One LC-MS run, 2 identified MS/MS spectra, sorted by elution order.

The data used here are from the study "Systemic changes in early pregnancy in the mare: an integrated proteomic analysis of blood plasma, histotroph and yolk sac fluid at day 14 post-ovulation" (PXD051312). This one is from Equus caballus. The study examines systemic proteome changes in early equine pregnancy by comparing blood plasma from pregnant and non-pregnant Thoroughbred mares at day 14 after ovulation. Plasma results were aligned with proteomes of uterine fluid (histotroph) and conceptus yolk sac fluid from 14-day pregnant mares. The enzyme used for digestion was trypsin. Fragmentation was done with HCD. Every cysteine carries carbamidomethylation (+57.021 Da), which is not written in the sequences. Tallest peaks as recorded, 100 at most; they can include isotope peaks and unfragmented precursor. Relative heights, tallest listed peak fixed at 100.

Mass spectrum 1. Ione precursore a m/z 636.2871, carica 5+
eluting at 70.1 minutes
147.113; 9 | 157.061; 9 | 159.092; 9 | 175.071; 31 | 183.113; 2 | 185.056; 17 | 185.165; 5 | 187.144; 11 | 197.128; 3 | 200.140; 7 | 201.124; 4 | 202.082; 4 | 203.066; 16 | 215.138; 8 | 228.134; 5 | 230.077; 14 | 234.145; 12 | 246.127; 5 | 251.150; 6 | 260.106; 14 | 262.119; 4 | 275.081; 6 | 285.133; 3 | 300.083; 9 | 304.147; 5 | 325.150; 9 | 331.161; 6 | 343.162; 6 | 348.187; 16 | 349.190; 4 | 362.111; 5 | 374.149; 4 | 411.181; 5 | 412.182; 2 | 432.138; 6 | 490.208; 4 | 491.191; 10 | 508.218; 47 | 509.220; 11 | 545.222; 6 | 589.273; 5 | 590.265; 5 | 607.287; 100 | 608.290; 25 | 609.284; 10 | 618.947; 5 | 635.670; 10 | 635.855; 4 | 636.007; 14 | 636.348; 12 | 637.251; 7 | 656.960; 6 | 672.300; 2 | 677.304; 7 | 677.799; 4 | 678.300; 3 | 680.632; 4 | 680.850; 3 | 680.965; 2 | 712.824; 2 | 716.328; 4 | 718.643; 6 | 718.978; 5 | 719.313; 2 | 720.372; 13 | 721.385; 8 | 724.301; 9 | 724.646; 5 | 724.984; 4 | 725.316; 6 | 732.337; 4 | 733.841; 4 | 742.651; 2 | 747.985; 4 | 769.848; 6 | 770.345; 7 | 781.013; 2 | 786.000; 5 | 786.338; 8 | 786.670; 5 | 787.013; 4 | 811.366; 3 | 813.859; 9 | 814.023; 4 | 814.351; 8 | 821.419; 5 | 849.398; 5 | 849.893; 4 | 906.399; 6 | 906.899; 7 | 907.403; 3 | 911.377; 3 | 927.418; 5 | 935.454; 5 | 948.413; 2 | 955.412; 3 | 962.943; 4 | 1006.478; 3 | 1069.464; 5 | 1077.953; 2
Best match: DSDNLCLHFNPRFNMHGDANTIVCNSK with an M+1 precursor
Certainty: fairly confident
Other candidates: DSDNLCLHFNPRFN[Deamidated]MHGDANTIVCNSK (doubtful)
Calculated mass: 3175.4022 Da
Matched intensity: 63%
Bond coverage: 11 of 26
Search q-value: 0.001
Order not fixed by the main ion series: D1-S2, D3-N4, C6-A19
Peak assignments for the first candidate: 147.113 y1, 234.145 y2, 348.187 y3, 508.218 y4, 607.287 y5, 304.147 y5^2, 720.372 y6, 821.419 y7, 935.454 y8, 203.066 b2, 432.138 b4, 545.222 b5, 747.985 b19^3, 786.000 b20^3, 331.161 y3-NH3, 490.208 y4-H2O, 491.191 y4-NH3, 589.273 y5-H2O, 590.265 y5-NH3, 185.056 b2-H2O, 300.083 b3-H2O, 175.071 a2, 187.144 int TI-CO, 197.128 int TI-H2O, 200.140 int NL-CO, 202.082 int NS, 215.138 int TI, 228.134 int NL, 230.077 int DN, 251.150 int LH, 260.106 int VC, 262.119 int FN, 275.081 int CN, 285.133 int HF, 343.162 int DNL, 362.111 int CNS, 374.149 int VCN, 411.181 int CLH, 349.190 y3 isotope, 412.182 int CLH isotope, 509.220 y4 isotope, 608.290 y5 isotope, 786.338 b20^3 isotope, 786.670 b20^3 2nd isotope

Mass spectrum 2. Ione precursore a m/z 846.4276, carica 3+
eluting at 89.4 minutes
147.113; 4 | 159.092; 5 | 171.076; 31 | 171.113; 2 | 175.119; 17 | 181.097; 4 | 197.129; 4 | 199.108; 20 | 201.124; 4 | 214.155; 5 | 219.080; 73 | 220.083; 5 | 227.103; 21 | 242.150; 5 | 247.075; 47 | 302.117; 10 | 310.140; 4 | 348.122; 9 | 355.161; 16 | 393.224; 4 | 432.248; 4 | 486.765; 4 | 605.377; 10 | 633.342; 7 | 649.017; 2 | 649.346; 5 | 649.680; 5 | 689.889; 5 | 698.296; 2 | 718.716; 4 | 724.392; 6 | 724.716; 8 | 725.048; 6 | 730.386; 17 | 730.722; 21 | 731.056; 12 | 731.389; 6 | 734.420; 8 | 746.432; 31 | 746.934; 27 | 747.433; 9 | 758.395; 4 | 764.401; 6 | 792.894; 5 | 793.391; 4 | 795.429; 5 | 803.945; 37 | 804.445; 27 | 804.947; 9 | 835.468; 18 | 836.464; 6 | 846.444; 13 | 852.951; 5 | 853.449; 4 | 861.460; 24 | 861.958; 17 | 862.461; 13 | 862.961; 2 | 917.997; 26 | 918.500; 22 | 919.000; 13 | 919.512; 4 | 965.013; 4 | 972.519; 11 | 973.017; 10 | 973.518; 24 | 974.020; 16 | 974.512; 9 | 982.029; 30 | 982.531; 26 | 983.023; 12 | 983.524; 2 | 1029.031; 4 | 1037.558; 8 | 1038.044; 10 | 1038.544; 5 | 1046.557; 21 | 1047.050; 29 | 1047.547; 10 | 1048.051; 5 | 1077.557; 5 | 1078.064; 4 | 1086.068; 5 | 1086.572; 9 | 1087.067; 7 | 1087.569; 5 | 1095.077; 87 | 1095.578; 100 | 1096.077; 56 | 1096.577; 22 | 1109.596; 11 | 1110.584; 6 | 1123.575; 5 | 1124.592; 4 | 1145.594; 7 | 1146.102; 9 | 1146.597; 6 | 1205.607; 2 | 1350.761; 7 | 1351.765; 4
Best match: DMTPEQLDDILRHHTEIVFAR with an M+1 precursor
Certainty: confident
Calculated mass: 2535.2540 Da
Matched intensity: 83%
Bond coverage: 17 of 20
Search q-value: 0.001
Order not fixed by the main ion series: D1-M2, I17-V18, F19-A20
Peak assignments: 175.119 y1, 393.224 y3, 605.377 y5, 734.420 y6, 835.468 y7, 972.519 y8, 486.765 y8^2, 1109.596 y9, 633.342 y10^2, 689.889 y11^2, 746.432 y12^2, 803.945 y13^2, 861.460 y14^2, 917.997 y15^2, 982.029 y16^2, 1046.557 y17^2, 1095.077 y18^2, 730.386 y18^3, 1145.594 y19^2, 247.075 b2, 348.122 b3, 795.429 y13-NH3^2, 852.951 y14-NH3^2, 973.518 y16-NH3^2, 1038.044 y17-NH3^2, 1086.068 y18-H2O^2, 1086.572 y18-NH3^2, 219.080 a2, 171.113 int TP-CO, 181.097 int TP-H2O, 199.108 int TP, 214.155 int QL-CO, 227.103 int PE, 242.150 int QL, 355.161 int PEQ, 698.296 int PEQLDD, 220.083 a2 isotope, 730.722 y18^3 isotope, 731.056 y18^3 2nd isotope, 731.389 y18^3 3rd isotope, 746.934 y12^2 isotope, 747.433 y12^2 2nd isotope, 804.445 y13^2 isotope, 804.947 y13^2 2nd isotope, 853.449 y14-NH3^2 isotope, 861.958 y14^2 isotope, 862.461 y14^2 2nd isotope, 862.961 y14^2 3rd isotope, 918.500 y15^2 isotope, 919.000 y15^2 2nd isotope, 974.020 y16-NH3^2 isotope, 982.531 y16^2 isotope, 1038.544 y17-NH3^2 isotope, 1047.050 y17^2 isotope, 1047.547 y17^2 2nd isotope, 1048.051 y17^2 3rd isotope, 1087.067 y18-NH3^2 isotope, 1087.569 y18-NH3^2 2nd isotope, 1095.578 y18^2 isotope, 1096.077 y18^2 2nd isotope, 1096.577 y18^2 3rd isotope, 1146.102 y19^2 isotope, 1146.597 y19^2 2nd isotope